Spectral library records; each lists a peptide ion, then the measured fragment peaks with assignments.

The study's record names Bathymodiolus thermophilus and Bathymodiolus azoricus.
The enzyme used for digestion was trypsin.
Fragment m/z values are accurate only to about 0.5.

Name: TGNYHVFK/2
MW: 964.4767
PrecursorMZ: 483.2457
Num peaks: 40
147.20 3 y1
159.09 4 b2
216.15 6
237.23 6
265.27 4
273.25 5 b3
294.32 25 y2
295.34 4
357.41 3
393.47 15 y3
404.50 29 y6++
432.97 31 y7++
436.23 4 b4
461.20 5
465.60 11
466.27 5
474.10 100 precursor-H2O++
474.94 50
530.37 17 y4
531.38 7 y4 iso1
555.28 4 b5-H2O
573.38 12 b5
574.41 4 b5 iso1
644.49 3 a6
655.45 4 b6-NH3
672.42 29 b6
673.38 9 b6 iso1
693.48 21 y5
694.46 7 y5 iso1
700.50 9
701.55 6
749.52 17
750.52 8
802.46 4 b7-NH3
807.51 17 y6
808.54 8 y6 iso1
819.49 23 b7
820.45 11 b7 iso1
864.63 5 y7
875.57 4
Reliability: secure

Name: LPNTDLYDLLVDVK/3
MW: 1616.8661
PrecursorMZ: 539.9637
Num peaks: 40
246.22 8 y2
279.18 6
287.38 3 y5++
343.81 8 y6++
344.43 3
361.27 19 y3
401.38 6 y7++
409.56 6
457.95 3 b8-H2O++
459.43 5
460.35 100 y4
461.34 15 y4 iso1
466.87 8 b8++
482.92 11 y8++
509.43 3
522.42 2
523.41 36 b9++
556.78 8
557.39 5
570.88 8 b10-H2O++
573.39 68 y5
574.41 15 y5 iso1
580.00 54 b10++
629.71 20 b11++
654.39 31 b6
655.45 10 b6 iso1
686.53 17 y6
687.54 2 y6 iso1
702.58 7
736.67 6 b13++
801.49 17 y7
802.56 6 y7 iso1
817.51 9 b7
818.48 5 b7 iso1
932.44 49 b8
933.43 22 b8 iso1
1045.50 38 b9
1046.53 17 b9 iso1
1158.65 4 b10
1159.77 2 b10 iso1
Reliability: secure

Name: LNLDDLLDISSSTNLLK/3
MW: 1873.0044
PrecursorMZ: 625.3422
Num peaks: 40
407.40 6
425.49 4 y8++
481.97 6 y9++
487.36 4 y4
513.48 19 b9++
547.67 8
556.94 24 b10++
558.00 5
571.44 5
588.45 9 y5
589.50 5
590.43 5
591.48 15 b11-H2O++
607.31 18
608.16 21
609.38 4
613.64 100
614.74 8
616.09 11
616.95 3
675.39 11 y6
676.38 8
684.34 5 b6
685.53 6 b13-H2O++
762.52 14 y7
763.52 5 y7 iso1
797.53 8 b7
805.92 4
808.19 12 b15++
813.56 8
814.76 4
815.75 3
849.55 23 y8
850.51 10 y8 iso1
864.58 13 b16++
912.51 18 b8
913.58 10 b8 iso1
914.53 4
1025.58 10 b9
1026.57 4 b9 iso1
Reliability: secure